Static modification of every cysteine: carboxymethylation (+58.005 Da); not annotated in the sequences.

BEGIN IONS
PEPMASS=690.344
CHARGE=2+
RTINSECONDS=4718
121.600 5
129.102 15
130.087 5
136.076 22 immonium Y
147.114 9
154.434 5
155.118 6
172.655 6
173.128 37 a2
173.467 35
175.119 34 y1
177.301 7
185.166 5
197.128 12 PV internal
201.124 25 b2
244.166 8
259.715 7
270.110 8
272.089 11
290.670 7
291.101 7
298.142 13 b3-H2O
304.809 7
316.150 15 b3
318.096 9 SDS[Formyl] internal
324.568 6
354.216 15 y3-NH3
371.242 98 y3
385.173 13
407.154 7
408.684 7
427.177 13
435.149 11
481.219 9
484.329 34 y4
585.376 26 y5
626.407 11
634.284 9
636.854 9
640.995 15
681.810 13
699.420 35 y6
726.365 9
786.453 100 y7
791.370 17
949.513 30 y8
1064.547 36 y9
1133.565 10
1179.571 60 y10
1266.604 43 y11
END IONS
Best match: LSDS[Formyl]YSNTLPVR (prob. 90%)
Elemental formula: C59H94N16O22
Calculated mass: 1378.6729 Da
Share of listed intensity explained: 68%
Backbone bonds with an ion: 10 of 11
Measured neutral mass: 1378.673 Da
Order not shown by the fragments: P10-V11

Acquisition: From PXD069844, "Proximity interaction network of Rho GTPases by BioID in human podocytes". The sample is from Homo sapiens. Sample conditions: material: immortalized podocytes, streptavidin pulldown; treatment: BioID bait Rac1; genotype: nucleotide-free mutant. Digestion of the proteins employed trypsin. The experiment used Orbitrap Fusion as its mass spectrometer.